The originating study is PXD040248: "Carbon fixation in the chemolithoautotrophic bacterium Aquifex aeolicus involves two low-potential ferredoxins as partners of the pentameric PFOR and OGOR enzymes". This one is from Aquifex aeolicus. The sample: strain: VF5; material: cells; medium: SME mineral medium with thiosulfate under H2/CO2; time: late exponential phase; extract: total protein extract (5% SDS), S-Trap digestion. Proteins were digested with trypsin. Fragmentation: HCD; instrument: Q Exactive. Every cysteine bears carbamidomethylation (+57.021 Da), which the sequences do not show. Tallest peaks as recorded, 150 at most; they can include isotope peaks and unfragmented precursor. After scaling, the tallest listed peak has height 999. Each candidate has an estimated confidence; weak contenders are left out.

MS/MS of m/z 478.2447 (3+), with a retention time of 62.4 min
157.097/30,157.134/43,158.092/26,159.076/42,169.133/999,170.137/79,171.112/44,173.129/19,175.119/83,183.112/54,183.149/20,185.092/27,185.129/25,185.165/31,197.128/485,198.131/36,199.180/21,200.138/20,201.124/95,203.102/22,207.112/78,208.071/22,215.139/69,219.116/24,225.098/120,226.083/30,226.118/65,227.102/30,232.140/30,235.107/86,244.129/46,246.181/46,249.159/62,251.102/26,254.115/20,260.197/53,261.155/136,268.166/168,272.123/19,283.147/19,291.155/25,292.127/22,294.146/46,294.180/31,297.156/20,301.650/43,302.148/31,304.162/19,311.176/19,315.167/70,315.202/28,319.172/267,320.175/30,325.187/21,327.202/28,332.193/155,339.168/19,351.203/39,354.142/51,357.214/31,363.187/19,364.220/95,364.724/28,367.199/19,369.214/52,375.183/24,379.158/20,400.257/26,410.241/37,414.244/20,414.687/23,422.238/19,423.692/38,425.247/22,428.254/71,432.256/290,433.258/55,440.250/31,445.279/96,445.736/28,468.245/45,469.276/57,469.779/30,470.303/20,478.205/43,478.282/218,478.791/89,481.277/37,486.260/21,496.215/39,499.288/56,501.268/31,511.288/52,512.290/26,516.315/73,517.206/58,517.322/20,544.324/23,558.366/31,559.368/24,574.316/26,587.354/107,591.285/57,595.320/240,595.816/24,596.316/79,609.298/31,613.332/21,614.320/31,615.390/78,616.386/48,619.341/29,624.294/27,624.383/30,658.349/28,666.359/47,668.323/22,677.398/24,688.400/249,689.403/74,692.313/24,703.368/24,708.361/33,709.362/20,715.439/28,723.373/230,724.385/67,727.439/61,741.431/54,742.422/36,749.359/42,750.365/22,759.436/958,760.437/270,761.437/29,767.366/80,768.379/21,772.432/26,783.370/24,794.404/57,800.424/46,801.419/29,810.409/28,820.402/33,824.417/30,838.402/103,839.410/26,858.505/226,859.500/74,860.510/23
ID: SHPSSLTGAYLSGR (prob. 99%)
Modifications: none; Chemical formula: C61H97N19O21; Monoisotopic mass: 1431.7106 Da; Precursor error: +1.1 ppm; Explained intensity: 19%; Bonds covered: 10 of 13; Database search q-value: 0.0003; Taxon: Aquifex aeolicus; Measured neutral mass: 1431.712 Da
Peaks accounted for: 158.09 y(1)-NH3, 175.12 y(1), 225.10 b(2), 232.14 y(2), 254.12 internal PSS-H2O, 272.12 internal PSS, 292.13 internal GAY, 319.17 y(3), 320.18 y(3) M+1, 375.18 b(8)-H2O^2, 414.24 y(4)-H2O, 432.26 y(4), 433.26 y(4) M+1, 496.22 b(5), 591.29 b(6)-H2O, 595.32 y(5), 609.30 b(6), 666.36 y(6), 723.37 y(7), 749.36 b(8)-H2O, 750.37 b(8)-H2O M+1, 767.37 b(8), 810.41 a(9), 820.40 b(9)-H2O, 824.42 y(8), 838.40 b(9), 839.41 b(9) M+1